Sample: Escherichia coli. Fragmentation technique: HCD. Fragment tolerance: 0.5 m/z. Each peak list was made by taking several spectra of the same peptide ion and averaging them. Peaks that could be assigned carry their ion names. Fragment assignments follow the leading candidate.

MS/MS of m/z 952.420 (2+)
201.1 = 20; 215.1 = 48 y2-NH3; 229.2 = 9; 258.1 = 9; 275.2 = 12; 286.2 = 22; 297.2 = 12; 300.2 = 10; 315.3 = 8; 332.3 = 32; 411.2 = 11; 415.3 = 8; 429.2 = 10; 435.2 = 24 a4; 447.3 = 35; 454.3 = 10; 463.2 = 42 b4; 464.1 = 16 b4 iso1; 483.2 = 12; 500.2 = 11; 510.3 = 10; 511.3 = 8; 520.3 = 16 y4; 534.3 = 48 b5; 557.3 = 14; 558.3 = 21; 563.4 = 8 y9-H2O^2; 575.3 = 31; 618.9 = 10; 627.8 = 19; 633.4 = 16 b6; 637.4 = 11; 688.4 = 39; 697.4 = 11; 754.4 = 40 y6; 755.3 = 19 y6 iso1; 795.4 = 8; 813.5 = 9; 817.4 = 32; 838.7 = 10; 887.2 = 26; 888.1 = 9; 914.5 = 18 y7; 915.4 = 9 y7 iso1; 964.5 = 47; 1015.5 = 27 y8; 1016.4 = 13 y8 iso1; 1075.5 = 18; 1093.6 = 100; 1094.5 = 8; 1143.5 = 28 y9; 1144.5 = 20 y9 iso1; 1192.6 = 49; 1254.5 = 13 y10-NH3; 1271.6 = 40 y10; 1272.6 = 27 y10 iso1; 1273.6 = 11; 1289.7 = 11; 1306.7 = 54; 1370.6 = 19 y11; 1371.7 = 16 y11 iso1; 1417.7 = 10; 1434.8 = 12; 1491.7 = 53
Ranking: {"Q[Gln->pyro-Glu]GFFAVQQTC[Carbamidomethyl]PHC[Carbamidomethyl]QGR": "99%"}
Mods: cyclisation to pyroglutamate on Q1, carbamidomethylation on C10 and carbamidomethylation on C13
Chemical formula: C81H118N26O24S2
Calculated monoisotopic mass: 1902.8254 Da
Bond coverage: 8 of 15
Protein match: Chaperone protein DnaJ (dnaJ, P08622)
Protein's organism: Escherichia coli